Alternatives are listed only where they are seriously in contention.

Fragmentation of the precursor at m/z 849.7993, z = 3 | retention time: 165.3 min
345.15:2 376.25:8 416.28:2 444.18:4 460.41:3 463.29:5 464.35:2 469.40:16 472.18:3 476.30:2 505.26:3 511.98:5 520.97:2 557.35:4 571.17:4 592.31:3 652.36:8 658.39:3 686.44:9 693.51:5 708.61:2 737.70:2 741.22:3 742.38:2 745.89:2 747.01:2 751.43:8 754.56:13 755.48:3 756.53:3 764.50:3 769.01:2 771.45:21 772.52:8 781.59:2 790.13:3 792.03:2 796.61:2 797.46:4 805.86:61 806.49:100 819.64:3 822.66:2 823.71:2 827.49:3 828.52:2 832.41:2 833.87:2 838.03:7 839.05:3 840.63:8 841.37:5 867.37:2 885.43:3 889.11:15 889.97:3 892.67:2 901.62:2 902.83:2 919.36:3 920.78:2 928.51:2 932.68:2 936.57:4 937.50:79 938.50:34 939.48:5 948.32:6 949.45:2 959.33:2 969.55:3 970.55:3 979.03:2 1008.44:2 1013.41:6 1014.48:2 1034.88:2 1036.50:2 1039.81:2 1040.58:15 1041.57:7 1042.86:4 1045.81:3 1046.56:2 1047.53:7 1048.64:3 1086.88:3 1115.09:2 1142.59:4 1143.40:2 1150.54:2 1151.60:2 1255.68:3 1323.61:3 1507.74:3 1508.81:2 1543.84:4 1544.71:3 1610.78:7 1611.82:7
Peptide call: (tmt)-SVIEIPTAPMENVPFTESK(tmt)
Conf.: confident
Mods: a TMT 6/10/11-plex tag on the N-terminus and a TMT 6/10/11-plex tag on K19 | Matched intensity: 50% | Cleavages seen: 11 of 18 | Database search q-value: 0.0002 | Protein: Ankyrin-2 (ANK2, Q01484) | Residues: 3283-3301 | Observed mass: 2546.376 Da
Assigned peaks: {"y1": 376.25, "b2": 416.28, "y2": 463.29, "y2 isotope": 464.35, "y6 2+": 469.40, "y3": 592.31, "b4": 658.39, "y4": 693.51, "y11 2+": 754.56, "b5": 771.45, "b5 isotope": 772.52, "y12 2+": 790.13, "b13 2+": 805.86, "y14 2+": 889.11, "y6": 937.50, "y6 isotope": 938.50, "b7": 969.55, "b8": 1040.58, "b8 isotope": 1041.57, "y8": 1150.54, "y8 isotope": 1151.60, "y11": 1507.74, "y11 isotope": 1508.81, "b13": 1610.78, "b13 isotope": 1611.82}

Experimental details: The sample derives from Homo sapiens. The sample was digested using trypsin. Note that the data were acquired on Orbitrap Fusion with CID fragmentation. The fragment scans are low resolution (about ±0.5 m/z).